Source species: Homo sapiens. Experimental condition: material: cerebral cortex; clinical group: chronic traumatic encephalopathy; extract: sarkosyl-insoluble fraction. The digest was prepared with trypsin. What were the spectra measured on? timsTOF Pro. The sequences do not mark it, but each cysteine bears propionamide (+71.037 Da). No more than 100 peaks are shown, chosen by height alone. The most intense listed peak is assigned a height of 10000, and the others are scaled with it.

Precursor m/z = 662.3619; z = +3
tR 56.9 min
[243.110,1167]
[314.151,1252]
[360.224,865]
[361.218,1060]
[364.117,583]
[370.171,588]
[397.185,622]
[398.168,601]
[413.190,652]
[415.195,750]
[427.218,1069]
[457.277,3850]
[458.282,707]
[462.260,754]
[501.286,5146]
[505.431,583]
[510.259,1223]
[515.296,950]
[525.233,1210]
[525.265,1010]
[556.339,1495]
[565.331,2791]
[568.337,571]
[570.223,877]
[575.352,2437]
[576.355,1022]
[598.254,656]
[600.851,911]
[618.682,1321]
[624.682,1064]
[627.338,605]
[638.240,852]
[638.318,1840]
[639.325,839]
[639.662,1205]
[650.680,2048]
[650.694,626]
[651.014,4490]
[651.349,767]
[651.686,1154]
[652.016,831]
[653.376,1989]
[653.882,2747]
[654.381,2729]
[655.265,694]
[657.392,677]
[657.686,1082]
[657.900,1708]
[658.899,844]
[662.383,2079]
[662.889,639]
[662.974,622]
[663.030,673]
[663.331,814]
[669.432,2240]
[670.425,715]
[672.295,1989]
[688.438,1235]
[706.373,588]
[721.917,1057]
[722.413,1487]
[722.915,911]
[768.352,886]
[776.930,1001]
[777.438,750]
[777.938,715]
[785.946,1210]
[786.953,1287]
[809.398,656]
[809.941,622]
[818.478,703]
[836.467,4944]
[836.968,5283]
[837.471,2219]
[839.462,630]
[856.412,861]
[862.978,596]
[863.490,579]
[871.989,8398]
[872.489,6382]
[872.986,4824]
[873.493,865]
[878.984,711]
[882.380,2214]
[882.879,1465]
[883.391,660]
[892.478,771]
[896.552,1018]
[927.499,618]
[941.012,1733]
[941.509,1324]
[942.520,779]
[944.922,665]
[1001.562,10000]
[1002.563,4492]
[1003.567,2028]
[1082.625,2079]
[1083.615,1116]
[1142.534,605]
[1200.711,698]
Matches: {"NQATQEIAKPSELLTSVR": "99%"}
Mods: none; Formula: C84H145N25O30; Calculated mass: 1984.0589 Da; Matched intensity: 54%; Bond coverage: 11 of 17; Protein match: Nck-associated protein 1 (NCKAP1, Q9Y2A7); Residues: 727-744; Organism: Homo sapiens; Stretches of unproven order: N1-Q2, P10-E12, L14-T15, S16-R18
Peak labels: {"243.110": "b2", "314.151": "b3", "361.218": "y3", "397.185": "b4-H2O", "398.168": "b4-NH3", "415.195": "b4", "427.218": "internal-PSEL", "501.286": "y9^2", "565.331": "y10^2", "575.352": "y5", "576.355": "y5 13C", "600.851": "y11^2", "655.265": "b6-NH3", "657.392": "y12^2", "670.425": "y6-H2O", "672.295": "b6", "688.438": "y6", "721.917": "y13^2", "722.413": "y13^2 13C", "722.915": "y13^2 13C2", "768.352": "b7-NH3", "776.930": "y14-H2O^2", "777.438": "y14-H2O^2 13C", "777.938": "y14-H2O^2 13C2", "785.946": "y14^2", "836.467": "y15^2", "836.968": "y15^2 13C", "837.471": "y15^2 13C2", "856.412": "b8", "862.978": "y16-H2O^2", "871.989": "y16^2", "872.489": "y16^2 13C", "872.986": "y16^2 13C2", "873.493": "y16^2 13C3", "927.499": "y17-NH3^2", "1001.562": "y9", "1002.563": "y9 13C", "1003.567": "y9 13C2", "1200.711": "y11"}